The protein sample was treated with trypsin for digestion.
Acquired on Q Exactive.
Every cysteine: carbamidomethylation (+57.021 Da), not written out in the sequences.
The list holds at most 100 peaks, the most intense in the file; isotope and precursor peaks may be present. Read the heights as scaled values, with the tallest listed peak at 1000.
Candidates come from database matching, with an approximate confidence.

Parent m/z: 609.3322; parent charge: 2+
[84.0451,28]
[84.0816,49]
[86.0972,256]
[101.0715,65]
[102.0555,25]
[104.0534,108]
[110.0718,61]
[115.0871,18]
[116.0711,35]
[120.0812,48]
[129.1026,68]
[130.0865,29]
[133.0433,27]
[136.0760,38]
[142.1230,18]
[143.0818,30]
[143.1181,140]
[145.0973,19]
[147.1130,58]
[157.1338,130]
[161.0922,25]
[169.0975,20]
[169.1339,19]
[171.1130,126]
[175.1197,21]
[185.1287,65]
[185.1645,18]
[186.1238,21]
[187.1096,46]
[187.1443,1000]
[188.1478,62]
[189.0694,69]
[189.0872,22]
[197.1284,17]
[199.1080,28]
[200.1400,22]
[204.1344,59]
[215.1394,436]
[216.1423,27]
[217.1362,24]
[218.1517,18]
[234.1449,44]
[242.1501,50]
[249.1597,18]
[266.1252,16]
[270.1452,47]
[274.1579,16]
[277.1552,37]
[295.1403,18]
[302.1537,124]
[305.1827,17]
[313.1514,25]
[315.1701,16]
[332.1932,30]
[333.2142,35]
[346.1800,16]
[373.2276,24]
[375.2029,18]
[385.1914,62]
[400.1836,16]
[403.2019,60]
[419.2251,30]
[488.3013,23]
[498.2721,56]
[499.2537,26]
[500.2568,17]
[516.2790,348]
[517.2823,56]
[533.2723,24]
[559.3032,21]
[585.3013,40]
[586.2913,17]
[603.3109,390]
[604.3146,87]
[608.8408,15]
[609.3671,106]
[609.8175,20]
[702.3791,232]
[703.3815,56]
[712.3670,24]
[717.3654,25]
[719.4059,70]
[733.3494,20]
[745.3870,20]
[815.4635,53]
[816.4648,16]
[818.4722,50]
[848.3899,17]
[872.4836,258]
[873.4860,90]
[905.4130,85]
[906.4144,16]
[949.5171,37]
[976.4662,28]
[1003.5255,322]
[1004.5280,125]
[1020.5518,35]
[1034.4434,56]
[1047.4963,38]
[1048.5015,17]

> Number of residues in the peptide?
It has 12 residues.

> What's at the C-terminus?
Lysine (K).

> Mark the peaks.
147.1130 y1 +K
204.1344 y2 +G
332.1932 y3 +Q
419.2251 y4 +S
603.3109 y6 +SP
815.4635 y8 +LV
872.4836 y9 +G
1003.5255 y10 +M
215.1394 b2 +TI
346.1800 b3 +M
403.2019 b4 +G
129.1026 y1-H2O
130.0865 y1-NH3
186.1238 y2-H2O
187.1096 y2-NH3
315.1701 y3-NH3
499.2537 y5-NH3
585.3013 y6-H2O
197.1284 b2-H2O
385.1914 b4-H2O
498.2721 b5-H2O
187.1443 a2
375.2029 a4
189.0694 int. MG
295.1403 int. PSQ-H2O
302.1537 int. IMG
313.1514 int. PSQ
400.1836 int. SPSQ
84.0451 imm(Q-NH3)
84.0816 imm(K-NH3)
86.0972 imm(L/I)
101.0715 imm(Q)
104.0534 imm(M)
188.1478 a2 iso1
216.1423 b2 iso1
500.2568 y5-NH3 iso1
604.3146 y6 iso1
816.4648 y8 iso1
873.4860 y9 iso1
1004.5280 y10 iso1

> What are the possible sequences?
TIMGLVSPSQGK (prob. 0.99)
Another precursor seems to contribute: AVAAGMNPMDLK/2 at m/z 609.31, with b2 171.1130, b3 242.1501, y6 717.3654, y7 848.3899, y8 905.4130, y9 976.4662, y10 1047.4963